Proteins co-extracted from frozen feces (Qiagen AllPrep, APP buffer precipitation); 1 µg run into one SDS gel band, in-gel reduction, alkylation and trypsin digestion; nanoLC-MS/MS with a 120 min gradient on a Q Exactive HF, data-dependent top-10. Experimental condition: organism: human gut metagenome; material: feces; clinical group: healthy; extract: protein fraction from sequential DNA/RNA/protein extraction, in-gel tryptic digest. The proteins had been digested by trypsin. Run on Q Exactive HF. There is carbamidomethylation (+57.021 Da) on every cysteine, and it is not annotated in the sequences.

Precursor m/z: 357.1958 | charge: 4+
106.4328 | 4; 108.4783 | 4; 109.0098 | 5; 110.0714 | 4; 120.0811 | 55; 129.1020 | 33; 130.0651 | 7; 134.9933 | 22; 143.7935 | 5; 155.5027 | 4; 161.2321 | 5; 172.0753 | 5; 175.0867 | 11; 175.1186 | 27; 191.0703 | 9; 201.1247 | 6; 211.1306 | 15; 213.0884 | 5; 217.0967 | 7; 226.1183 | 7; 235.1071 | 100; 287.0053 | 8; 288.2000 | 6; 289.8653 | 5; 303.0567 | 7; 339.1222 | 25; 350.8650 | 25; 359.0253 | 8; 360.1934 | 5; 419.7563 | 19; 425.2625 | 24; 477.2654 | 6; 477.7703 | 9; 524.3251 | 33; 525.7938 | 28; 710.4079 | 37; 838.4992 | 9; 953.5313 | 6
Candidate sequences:
  IDFPDKWVHLR - 0.99
Formula: C68H100N18O16 | Precursor error: -1.7 ppm | Share of listed intensity explained: 49% | Bond coverage: 8 of 10
Peak labels:
ion	m/z
H immonium	110.0714
F immonium	120.0811
y1	175.1186
a2	201.1247
int PD	213.0884
y2	288.2000
y8^3	350.8650
y6^2	419.7563
y3	425.2625
y7^2	477.2654
y4	524.3251
y8^2	525.7938
y5	710.4079
y6	838.4992
y7	953.5313